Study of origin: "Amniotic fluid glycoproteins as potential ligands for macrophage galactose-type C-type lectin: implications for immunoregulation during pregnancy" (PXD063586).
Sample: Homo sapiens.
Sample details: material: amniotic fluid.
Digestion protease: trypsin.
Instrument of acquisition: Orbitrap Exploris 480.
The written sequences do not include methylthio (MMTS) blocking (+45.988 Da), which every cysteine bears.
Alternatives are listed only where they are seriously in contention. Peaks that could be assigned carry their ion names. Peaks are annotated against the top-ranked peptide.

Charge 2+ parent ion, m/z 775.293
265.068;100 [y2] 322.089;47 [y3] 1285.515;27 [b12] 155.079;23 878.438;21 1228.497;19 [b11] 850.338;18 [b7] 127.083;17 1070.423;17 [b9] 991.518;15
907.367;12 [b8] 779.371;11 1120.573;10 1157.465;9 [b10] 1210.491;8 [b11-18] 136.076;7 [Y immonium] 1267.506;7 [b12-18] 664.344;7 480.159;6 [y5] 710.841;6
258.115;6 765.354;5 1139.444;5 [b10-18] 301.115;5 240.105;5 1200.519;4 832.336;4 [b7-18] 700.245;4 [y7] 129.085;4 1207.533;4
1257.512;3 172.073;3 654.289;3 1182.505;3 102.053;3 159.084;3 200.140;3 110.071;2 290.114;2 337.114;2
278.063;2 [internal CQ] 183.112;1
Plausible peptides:
* KEDSCQLGYSAGPC | strong, 90%
Mods: only the fixed ones
Elemental formula: C61H96N16O23S4
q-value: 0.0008
Source protein: Protein AMBP (AMBP, P02760)
Position in protein: 227-240
Species: Homo sapiens
Measured neutral mass: 1548.571 Da
Cleavage: one end was not made by the enzyme
Order taken from the database: K1-L7, P13-C14